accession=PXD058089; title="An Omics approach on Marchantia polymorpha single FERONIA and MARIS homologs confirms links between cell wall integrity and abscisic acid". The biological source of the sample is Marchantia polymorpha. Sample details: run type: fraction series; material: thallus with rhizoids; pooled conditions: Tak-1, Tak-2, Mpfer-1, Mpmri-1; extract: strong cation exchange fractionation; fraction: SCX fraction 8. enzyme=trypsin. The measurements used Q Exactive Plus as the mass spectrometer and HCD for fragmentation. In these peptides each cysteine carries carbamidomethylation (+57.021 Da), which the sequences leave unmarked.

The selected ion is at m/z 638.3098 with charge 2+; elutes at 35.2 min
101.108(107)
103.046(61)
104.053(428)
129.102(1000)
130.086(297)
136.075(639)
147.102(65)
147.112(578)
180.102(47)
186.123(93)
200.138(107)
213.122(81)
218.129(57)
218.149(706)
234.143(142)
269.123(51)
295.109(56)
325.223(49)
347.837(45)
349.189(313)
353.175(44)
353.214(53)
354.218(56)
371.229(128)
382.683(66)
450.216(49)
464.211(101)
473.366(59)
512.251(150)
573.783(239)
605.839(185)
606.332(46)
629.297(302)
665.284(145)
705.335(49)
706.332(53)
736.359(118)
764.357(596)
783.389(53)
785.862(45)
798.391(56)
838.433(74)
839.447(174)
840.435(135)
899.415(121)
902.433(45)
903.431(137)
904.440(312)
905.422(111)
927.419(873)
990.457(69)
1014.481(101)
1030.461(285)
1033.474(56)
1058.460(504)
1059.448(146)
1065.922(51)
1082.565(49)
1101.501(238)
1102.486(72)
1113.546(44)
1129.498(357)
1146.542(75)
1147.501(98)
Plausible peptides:
1. ERESYVYMAK (90%)
Chemical formula: C56H86N14O18S
Intensity explained: 72%
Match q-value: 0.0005
Organism: Marchantia polymorpha
Precursor neutral mass: 1274.605 Da
Stretches of unproven order: E3-Y5
Ion assignments:
101.108 immonium K
104.053 immonium M
129.102 y1-H2O
130.086 y1-NH3
136.075 immonium Y
147.112 y1
200.138 y2-H2O
218.149 y2
269.123 b2-NH3
295.109 int. YM
349.189 y3
382.683 b6²⁺
464.211 b7²⁺
512.251 y4
573.783 y9²⁺
629.297 prec-H2O²⁺
665.284 b5
736.359 a6
764.357 b6
927.419 b7
990.457 y8
1030.461 a8
1058.460 b8
1101.501 a9
1129.498 b9